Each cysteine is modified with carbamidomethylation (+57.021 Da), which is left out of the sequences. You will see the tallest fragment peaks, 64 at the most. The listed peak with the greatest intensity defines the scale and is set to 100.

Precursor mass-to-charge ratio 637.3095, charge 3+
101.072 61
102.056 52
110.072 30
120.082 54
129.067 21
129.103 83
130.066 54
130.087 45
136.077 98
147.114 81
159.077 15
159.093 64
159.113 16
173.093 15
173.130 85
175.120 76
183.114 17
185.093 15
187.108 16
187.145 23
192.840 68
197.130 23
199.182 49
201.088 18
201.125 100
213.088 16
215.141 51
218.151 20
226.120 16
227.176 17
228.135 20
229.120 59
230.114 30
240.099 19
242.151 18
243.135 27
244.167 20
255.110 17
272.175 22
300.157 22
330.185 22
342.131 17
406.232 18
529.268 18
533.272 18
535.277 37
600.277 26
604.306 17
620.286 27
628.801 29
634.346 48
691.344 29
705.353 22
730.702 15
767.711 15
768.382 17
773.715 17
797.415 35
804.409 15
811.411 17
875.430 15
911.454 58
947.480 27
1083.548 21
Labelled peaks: 101.072 [Imm-Q], 102.056 [Imm-E], 129.103 [y1-H2O+], 130.087 [y1-NH3+], 136.077 [Imm-Y], 147.114 [y1+], 159.093 [Imm-W], 201.125 [y2-NH3+], 218.151 [y2+], 255.110 [b2-NH3+], 406.232 [y4+], 535.277 [y5+], 600.277 [b5+], 634.346 [y6+], 797.415 [y7+], 911.454 [y8+]
First choice: N(deam)RAEQWNVNYVETSAK
Probability: 90%
Other possibilities: NRAEQ(deam)WNVNYVETSAK [5%]
Too few site-determining ions to place the modification firmly.
Modifications: deamidation on N1 | Calculated monoisotopic mass: 1908.8966 Da | Matched intensity: 40% | Bonds covered: 8 of 15 | Organism: Homo sapiens | Residues whose order the peaks leave open: N1-Q5, W6-V8, T13-S14

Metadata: Organism: Homo sapiens. Experimental condition: material: saliva; clinical group: healthy; fraction: 2. Peptides were produced with trypsin as the protease. Dissociation method: HCD.